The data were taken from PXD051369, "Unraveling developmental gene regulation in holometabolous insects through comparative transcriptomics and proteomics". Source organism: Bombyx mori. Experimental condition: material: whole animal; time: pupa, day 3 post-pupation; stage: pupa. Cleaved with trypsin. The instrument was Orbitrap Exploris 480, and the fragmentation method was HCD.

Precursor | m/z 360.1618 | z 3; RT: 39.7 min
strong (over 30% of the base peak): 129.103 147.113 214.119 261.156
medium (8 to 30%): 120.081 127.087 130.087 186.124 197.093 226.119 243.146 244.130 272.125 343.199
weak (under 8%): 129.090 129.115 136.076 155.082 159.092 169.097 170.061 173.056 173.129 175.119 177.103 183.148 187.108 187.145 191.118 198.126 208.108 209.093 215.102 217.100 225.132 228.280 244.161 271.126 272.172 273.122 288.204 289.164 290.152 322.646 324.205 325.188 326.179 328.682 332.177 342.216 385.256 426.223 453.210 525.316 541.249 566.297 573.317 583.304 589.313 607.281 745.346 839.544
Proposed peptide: AFDGFDHNR
Posterior probability: 90%
Mods: none
Molecular formula: C47H63N15O15
Monoisotopic mass: 1077.4628 Da
Mass error: +0.7 ppm
Bonds covered: 5 of 8
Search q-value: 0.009
Precursor neutral mass: 1077.464 Da
Peak assignments:
m/z 175.119: y1 +R
m/z 289.164: y2 +N
m/z 426.223: y3 +H
m/z 541.249: y4 +D
m/z 271.126: y4^2
m/z 745.346: y6 +GF
m/z 191.118: a2
m/z 120.081: immonium F
m/z 129.115: immonium R